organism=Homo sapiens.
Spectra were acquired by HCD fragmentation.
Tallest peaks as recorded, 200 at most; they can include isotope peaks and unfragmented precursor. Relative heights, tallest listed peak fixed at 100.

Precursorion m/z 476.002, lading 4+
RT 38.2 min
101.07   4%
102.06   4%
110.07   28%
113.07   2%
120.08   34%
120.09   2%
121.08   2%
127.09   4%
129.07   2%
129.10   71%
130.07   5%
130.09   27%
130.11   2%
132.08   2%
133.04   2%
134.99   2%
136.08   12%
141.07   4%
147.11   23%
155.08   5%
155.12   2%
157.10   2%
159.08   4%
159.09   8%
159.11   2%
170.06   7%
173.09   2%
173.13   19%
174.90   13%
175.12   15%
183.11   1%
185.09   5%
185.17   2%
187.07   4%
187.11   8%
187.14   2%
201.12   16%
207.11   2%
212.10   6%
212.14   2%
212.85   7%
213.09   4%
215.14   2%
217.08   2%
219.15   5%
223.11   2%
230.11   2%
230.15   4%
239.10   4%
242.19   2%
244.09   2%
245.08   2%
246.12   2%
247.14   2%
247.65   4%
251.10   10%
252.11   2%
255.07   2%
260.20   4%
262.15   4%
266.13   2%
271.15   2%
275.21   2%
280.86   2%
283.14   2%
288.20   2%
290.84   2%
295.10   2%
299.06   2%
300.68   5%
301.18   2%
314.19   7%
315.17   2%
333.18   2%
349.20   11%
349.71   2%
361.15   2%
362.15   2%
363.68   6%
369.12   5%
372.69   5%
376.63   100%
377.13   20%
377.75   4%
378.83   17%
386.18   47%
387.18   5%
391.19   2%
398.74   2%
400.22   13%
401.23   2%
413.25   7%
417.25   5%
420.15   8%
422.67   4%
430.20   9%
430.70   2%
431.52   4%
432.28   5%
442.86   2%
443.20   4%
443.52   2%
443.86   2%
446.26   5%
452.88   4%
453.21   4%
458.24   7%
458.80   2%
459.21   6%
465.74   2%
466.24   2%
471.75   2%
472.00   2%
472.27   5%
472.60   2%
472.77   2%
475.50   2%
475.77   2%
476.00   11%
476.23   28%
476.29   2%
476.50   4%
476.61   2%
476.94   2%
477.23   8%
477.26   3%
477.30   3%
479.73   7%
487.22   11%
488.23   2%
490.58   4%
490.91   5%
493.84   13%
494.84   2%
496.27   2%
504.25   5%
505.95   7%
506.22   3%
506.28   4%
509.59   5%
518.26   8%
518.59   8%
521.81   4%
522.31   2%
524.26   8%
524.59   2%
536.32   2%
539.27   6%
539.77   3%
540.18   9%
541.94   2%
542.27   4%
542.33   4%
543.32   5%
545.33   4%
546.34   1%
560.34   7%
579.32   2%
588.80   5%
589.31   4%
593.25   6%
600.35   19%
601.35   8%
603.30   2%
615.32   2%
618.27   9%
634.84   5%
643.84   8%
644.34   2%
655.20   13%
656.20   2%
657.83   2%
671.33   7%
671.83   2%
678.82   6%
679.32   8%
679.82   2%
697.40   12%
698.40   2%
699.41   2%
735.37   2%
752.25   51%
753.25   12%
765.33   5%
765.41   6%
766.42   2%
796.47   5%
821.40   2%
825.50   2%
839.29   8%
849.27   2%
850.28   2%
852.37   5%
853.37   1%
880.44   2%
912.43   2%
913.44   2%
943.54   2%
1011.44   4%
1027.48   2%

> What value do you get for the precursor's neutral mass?
Neutral mass: 1899.979 Da; formula: (m/z − 1.00728) × 4.

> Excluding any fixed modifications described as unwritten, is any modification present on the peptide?
No.

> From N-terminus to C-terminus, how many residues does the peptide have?
Its length is 16 residues.

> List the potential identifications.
{"RNDTKEDVFVHQTAIK": "almost certain, 99%"}

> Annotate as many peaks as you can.
129.10 is y1-H2O | 386.18 is b3 | 120.08 is imm F | 110.07 is imm H | 130.09 is y1-NH3 | 147.11 is y1 | 697.40 is y6 | 349.20 is y6++ | 476.00 is prec++++ | 487.22 is b4 | 430.20 is b7++ | 643.84 is y11++ | 524.26 is b13+++ | 479.73 is b8++ | 560.34 is y5 | 671.33 is b11++ | 505.95 is y13+++ | 363.68 is b6-H2O++ | 372.69 is b6++ | 472.27 is y8++ | 387.18 is b3 M+1 | 796.47 is y7 | 490.91 is b12+++ M+1 | 543.32 is y5-NH3 | 432.28 is y4 | 634.84 is y11-H2O++ | 506.28 is y13+++ M+1 | 260.20 is y2 | 102.06 is imm E | 542.33 is y5-H2O | 101.07 is imm Q | 521.81 is y9++ | 490.58 is b12+++ | 698.40 is y6 M+1 | 615.32 is b5 | 644.34 is y11++ M+1 | 524.59 is b13+++ M+1 | 130.11 is y1-H2O M+1 | 821.40 is b14++ | 522.31 is y9++ M+1 | 671.83 is b11++ M+1 | 472.00 is prec-NH3++++ M+1 | 121.08 is imm F M+1 | 943.54 is y8 | 398.74 is y7++ | 271.15 is b2 | 471.75 is prec-NH3++++ | 349.71 is y6++ M+1 | 579.32 is y10++ | 242.19 is y2-H2O | 699.41 is y6 M+2 | 430.70 is b7++ M+1 | 488.23 is b4 M+1 | 735.37 is b12++ | 472.77 is y8++ M+1 | 466.24 is int VHQT

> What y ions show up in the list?
y1, y2, y4, y5, y6, y7, y8, y9, y10, y11 and y13.

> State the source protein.
Y-box-binding protein 1 (YBX1, P67809), residues 77 to 92; the same sequence is also encoded elsewhere (other genes: 2).

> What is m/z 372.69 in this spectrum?
The m/z 372.69 peak is b6++, meaning the first 6 residues (RNDTKE), charge 2+.

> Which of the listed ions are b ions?
b2, b3, b4, b5, b6, b7, b8, b11, b12, b13 and b14.